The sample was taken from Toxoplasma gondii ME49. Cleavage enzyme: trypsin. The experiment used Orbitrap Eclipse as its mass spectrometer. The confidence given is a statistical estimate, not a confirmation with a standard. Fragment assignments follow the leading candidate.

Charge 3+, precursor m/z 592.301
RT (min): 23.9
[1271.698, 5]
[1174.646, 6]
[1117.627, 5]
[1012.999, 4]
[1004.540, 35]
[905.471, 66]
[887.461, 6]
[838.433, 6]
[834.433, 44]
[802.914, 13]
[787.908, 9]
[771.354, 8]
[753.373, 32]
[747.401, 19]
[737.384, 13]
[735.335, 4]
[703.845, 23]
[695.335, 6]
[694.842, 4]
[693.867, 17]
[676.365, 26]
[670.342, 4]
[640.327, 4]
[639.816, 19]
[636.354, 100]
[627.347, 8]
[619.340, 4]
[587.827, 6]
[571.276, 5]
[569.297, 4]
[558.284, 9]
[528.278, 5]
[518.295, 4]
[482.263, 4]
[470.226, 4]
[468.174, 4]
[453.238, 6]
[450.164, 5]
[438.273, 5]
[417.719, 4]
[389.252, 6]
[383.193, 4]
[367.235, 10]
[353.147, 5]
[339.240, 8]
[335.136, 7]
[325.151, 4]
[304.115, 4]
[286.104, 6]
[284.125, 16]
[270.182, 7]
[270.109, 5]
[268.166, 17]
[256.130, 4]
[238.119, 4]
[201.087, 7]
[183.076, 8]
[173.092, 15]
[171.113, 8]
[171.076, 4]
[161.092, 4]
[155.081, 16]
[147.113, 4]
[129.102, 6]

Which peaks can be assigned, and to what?
m/z 129.10: y1-18
m/z 147.11: y1
m/z 155.08: internal-PG
m/z 171.11: internal-GL
m/z 173.09: a2
m/z 183.08: b2-18
m/z 201.09: b2
m/z 268.17: internal-PGL
m/z 270.11: internal-DPG
m/z 270.18: internal-GLV
m/z 284.13: b3-18
m/z 286.10: internal-TSD-18
m/z 304.12: internal-TSD
m/z 367.24: internal-PGLV
m/z 383.19: internal-DPGL
m/z 389.25: y4
m/z 417.72: y9^2
m/z 438.27: internal-PGLVA
m/z 453.24: y10^2
m/z 518.30: y5
m/z 587.83: y13^2
m/z 619.34: y6
m/z 627.35: y14-18^2
m/z 636.35: y14^2
m/z 676.37: y7
m/z 693.87: y15^2
m/z 737.38: y16^2
m/z 747.40: y8
m/z 771.35: b8
m/z 787.91: y17^2
m/z 834.43: y9
m/z 887.46: y10-18
m/z 905.47: y10
m/z 1004.54: y11
m/z 1117.63: y12
m/z 1174.65: y13
m/z 1271.70: y14

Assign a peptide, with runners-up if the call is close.
EATSDPGLVASAGTEGGKK
ID confidence: 0.99

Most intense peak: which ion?
The signal at m/z 636.354 is annotated y14^2: the last 14 residues (PGLVASAGTEGGKK), charge 2+.

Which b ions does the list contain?
b2 and b8.

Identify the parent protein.
rRNA pseudouridine synthase (TGME49_214210, A0A125YRK1), residues 3 to 21.

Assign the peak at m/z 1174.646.
m/z 1174.646 corresponds to y13, i.e. the last 13 residues (GLVASAGTEGGKK), charge 1+.